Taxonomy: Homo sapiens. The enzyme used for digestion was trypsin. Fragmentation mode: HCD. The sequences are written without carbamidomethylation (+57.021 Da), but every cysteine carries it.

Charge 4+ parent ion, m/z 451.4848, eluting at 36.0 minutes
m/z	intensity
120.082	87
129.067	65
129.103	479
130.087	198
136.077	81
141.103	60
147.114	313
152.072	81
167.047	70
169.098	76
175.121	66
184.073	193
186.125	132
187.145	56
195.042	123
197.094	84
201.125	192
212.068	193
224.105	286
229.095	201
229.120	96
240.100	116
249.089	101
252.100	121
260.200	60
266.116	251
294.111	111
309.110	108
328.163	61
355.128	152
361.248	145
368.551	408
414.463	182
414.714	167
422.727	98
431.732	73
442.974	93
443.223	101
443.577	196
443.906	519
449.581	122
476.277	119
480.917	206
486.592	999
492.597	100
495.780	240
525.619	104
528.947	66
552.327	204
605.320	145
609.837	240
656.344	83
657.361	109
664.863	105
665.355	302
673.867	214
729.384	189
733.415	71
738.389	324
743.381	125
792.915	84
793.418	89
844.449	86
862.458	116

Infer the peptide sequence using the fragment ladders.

The precursor m/z of 451.4848 at charge 4+ translates to a neutral mass of 1801.910 Da.

The y series goes from the C-terminus, and its starting value is water plus a proton (19.018):
y1 147.114: +128.096 = K
y2 260.200: +113.086 = L/I
y3 361.248: +101.048 = T
y4 476.277: +115.029 = D
y5 605.320: +129.043 = E
y6 733.415: +128.095 = K
y7 862.458: +129.043 = E
The last y ion falls 940.46 short of MH+, which corresponds to unidentified residues

Beginning at a proton (1.007), read the b ions from the N-terminus:
b2 229.095: +228.088 = a mass that would fit M + P, or N + N
b3 328.163: +99.068 = V

b 328.163 plus y 862.458 differs from the neutral mass plus two protons by 613.30 = unidentified residues

So far the sequence reads [228.088 Da]V[613.30 Da]EKEDTLK, with masses in place of the unread parts. Read L as L or I.

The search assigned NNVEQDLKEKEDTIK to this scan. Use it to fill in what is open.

228.088: NN, 228.086 by calculation
613.30: EQDLK, 613.307 by calculation
Whole peptide: calculated 1801.906 Da, measured 1801.910.

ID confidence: very strong
Peak annotations:
- y1, 147.114
- y2, 260.200
- y3, 361.248
- y4, 476.277
- y5, 605.320
- y6, 733.415
- y7, 862.458
- y7²⁺, 431.732
- y8²⁺, 495.780
- y9²⁺, 552.327
- y9³⁺, 368.551
- y10²⁺, 609.837
- y11²⁺, 673.867
- y11³⁺, 449.581
- y12²⁺, 738.389
- y12³⁺, 492.597
- y13³⁺, 525.619
- b2, 229.095
- b3, 328.163
- b11³⁺, 443.223
- y1-H2O, 129.103
- y1-NH3, 130.087
- y7-H2O, 844.449
- y7-H2O²⁺, 422.727
- y11-H2O²⁺, 664.863
- y11-NH3²⁺, 665.355
- y12-H2O²⁺, 729.384
- b2-NH3, 212.068
- VE-CO internal, 201.125
- VE internal, 229.120